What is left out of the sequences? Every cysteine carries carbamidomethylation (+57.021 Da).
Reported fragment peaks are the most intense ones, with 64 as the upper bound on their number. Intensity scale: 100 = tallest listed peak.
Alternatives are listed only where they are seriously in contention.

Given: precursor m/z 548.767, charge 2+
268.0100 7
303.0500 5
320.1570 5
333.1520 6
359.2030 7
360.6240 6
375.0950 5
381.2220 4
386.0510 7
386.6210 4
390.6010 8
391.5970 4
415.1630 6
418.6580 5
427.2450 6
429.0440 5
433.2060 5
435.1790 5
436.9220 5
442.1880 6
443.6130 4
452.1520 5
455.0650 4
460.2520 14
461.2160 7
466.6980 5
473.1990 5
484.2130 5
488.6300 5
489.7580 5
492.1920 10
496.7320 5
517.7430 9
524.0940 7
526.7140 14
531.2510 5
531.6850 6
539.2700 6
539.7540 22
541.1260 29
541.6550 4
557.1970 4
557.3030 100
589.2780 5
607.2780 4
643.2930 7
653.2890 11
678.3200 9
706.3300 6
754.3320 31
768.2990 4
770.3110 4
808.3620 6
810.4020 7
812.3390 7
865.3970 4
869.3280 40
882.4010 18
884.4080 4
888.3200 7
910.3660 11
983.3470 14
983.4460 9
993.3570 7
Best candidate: LTQTGYDGNK
Match confidence: secure, 99%
PTMs: none
Matched intensity: 16%
Cleavages seen: 5 of 9
Order taken from the database: G5-Y6, D7-K10
Marked peaks:
268.0100 7 n/a
303.0500 5 n/a
320.1570 5 n/a
333.1520 6 n/a
359.2030 7 n/a
360.6240 6 n/a
375.0950 5 n/a
381.2220 4 n/a
386.0510 7 n/a
386.6210 4 n/a
390.6010 8 n/a
391.5970 4 n/a
415.1630 6 n/a
418.6580 5 n/a
427.2450 6 n/a
429.0440 5 n/a
433.2060 5 y4
435.1790 5 n/a
436.9220 5 n/a
442.1880 6 n/a
443.6130 4 n/a
452.1520 5 n/a
455.0650 4 n/a
460.2520 14 n/a
461.2160 7 n/a
466.6980 5 n/a
473.1990 5 n/a
484.2130 5 n/a
488.6300 5 n/a
489.7580 5 n/a
492.1920 10 n/a
496.7320 5 n/a
517.7430 9 n/a
524.0940 7 n/a
526.7140 14 n/a
531.2510 5 n/a
531.6850 6 n/a
539.2700 6 n/a
539.7540 22 prec-H2O(2+)
541.1260 29 n/a
541.6550 4 n/a
557.1970 4 n/a
557.3030 100 n/a
589.2780 5 n/a
607.2780 4 n/a
643.2930 7 n/a
653.2890 11 y6
678.3200 9 n/a
706.3300 6 n/a
754.3320 31 y7
768.2990 4 n/a
770.3110 4 n/a
808.3620 6 n/a
810.4020 7 n/a
812.3390 7 n/a
865.3970 4 n/a
869.3280 40 n/a
882.4010 18 y8
884.4080 4 n/a
888.3200 7 n/a
910.3660 11 n/a
983.3470 14 n/a
983.4460 9 y9
993.3570 7 n/a

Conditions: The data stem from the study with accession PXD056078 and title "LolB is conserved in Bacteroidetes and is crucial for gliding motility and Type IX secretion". Sample source (organism): Flavobacterium johnsoniae. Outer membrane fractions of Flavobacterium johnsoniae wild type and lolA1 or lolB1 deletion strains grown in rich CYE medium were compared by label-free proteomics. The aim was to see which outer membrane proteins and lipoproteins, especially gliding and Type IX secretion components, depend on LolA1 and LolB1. Protease: trypsin. The instrument used was timsTOF Pro.